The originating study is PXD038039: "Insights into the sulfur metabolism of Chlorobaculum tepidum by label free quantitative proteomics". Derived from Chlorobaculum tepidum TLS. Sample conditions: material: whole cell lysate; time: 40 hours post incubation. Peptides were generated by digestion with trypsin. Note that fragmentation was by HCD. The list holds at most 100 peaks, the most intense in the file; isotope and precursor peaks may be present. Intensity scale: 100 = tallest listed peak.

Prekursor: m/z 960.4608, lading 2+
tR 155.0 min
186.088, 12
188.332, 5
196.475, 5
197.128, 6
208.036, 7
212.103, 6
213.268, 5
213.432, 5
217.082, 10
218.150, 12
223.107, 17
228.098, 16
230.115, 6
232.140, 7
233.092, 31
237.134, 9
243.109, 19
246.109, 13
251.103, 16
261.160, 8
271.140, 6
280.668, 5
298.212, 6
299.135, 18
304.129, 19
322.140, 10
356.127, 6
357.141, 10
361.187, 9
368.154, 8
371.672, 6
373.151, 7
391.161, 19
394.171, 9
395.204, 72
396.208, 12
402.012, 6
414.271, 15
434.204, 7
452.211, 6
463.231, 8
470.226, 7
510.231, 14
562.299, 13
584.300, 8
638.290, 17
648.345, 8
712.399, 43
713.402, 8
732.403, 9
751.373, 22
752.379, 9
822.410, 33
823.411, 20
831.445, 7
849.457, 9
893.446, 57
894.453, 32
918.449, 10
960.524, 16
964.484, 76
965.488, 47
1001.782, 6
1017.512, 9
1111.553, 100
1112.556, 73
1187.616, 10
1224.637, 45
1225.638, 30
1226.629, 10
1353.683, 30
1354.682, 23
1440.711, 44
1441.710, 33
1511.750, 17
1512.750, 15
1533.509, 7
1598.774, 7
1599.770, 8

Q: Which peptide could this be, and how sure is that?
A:
#1 YSASASEIFAAAIQDYGR (confidence 99%)

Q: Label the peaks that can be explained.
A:
internal ASA-H2O: 212.10
internal SE: 217.08
a2: 223.11
internal SAS-H2O: 228.10
internal ASA: 230.12
y2: 232.14
b2-H2O: 233.09
internal SAS: 246.11
b2: 251.10
internal IF: 261.16
b3-H2O: 304.13
b3: 322.14
internal FAAA: 361.19
b4-H2O: 391.16
y3: 395.20
y3 13C: 396.21
y4: 510.23
y5: 638.29
y6: 751.37
y6 13C: 752.38
y7: 822.41
y7 13C: 823.41
y8: 893.45
y8 13C: 894.45
y9: 964.48
y9 13C: 965.49
y10: 1111.55
y10 13C: 1112.56
y11: 1224.64
y11 13C: 1225.64
y12: 1353.68
y12 13C: 1354.68
y13: 1440.71
y13 13C: 1441.71
y14: 1511.75
y14 13C: 1512.75
y15: 1598.77
y15 13C: 1599.77

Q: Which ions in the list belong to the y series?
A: y2, y3, y4, y5, y6, y7, y8, y9, y10, y11, y12, y13, y14 and y15.

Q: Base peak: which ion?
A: You are looking at y10 at m/z 1111.553, which corresponds to the last 10 residues (FAAAIQDYGR), charge 1+.

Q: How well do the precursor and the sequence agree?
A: The error is +0.5 ppm relative to the theoretical m/z of 960.4603.

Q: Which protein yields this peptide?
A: Carboxyl-terminal protease (prc, Q8KDJ6), residues 446 to 463.